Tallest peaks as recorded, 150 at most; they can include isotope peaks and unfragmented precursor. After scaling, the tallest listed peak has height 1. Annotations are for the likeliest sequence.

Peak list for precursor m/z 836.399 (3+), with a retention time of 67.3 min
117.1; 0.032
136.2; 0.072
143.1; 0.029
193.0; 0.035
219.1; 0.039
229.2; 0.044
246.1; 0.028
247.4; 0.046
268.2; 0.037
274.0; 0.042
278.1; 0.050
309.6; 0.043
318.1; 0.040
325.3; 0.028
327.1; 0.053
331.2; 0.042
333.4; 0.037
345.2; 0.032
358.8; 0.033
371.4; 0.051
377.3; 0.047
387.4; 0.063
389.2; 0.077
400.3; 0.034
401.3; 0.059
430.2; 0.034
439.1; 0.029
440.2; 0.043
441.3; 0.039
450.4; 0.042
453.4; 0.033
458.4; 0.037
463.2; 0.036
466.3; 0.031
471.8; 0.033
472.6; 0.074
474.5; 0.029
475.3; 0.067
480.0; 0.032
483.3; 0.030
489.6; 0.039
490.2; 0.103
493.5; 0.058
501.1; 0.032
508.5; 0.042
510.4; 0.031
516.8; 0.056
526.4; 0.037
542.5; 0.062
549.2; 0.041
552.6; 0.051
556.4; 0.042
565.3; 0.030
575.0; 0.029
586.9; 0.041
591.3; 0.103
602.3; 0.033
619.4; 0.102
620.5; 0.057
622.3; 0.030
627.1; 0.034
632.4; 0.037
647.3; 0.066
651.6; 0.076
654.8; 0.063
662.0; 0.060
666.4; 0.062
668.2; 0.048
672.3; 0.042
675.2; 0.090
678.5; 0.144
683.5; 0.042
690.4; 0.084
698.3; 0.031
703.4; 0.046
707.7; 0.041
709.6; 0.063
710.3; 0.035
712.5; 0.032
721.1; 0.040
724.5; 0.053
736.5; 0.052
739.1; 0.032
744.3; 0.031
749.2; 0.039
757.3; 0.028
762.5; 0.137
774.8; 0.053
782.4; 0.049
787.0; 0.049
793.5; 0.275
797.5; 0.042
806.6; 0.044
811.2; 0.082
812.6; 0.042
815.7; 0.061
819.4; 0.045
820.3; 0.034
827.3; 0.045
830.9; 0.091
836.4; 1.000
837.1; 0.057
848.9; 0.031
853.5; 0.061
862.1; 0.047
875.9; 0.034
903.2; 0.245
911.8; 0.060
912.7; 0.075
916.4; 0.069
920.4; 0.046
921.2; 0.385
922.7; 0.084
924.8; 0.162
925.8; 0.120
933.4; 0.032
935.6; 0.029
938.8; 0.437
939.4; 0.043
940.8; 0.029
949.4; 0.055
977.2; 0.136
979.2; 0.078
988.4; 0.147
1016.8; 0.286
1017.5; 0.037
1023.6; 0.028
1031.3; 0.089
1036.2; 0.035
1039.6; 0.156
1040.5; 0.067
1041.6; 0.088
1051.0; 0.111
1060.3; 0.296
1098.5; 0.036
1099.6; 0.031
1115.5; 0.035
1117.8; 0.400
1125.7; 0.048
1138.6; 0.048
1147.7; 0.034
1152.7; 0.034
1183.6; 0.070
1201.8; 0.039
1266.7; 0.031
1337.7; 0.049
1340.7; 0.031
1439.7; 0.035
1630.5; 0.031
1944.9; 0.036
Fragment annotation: 490.2 -> y4, 619.4 -> y5 +E, 690.4 -> y6 +A, 853.5 -> y7 +Y, 1039.6 -> y9 +DA, 1152.7 -> y10 +I, 1266.7 -> y11 +N, 698.3 -> y12++ +E, 903.2 -> y16++, 938.8 -> y17++ +A, 988.4 -> y18++ +V, 1016.8 -> y19++ +G, 1060.3 -> y20++ +S, 1117.8 -> y21++ +D, 143.1 -> b2 +AA, 389.2 -> b4 +MD, 632.4 -> b7 +SGV, 703.4 -> b8 +A, 916.4 -> b10 +GR, 678.5 -> b14++, 979.2 -> y18-H2O++, 1337.7 -> b14-H2O, 136.2 -> imm Y, 1040.5 -> y9 M+1
Candidate: AAMDSGVAGRPVENIDAYAESLDR
Certainty: 0.99
Calculated monoisotopic mass: 2506.1758 Da
Explained intensity: 29%
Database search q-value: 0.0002

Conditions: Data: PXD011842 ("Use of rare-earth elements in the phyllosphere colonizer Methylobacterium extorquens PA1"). The analysed material came from Methylorubrum extorquens PA1. Sample conditions: strain: PA1; material: bacterial cells. Proteolysis was carried out with trypsin. Measured on Orbitrap Fusion (HCD). MS2 resolution: low (0.5 m/z tolerance).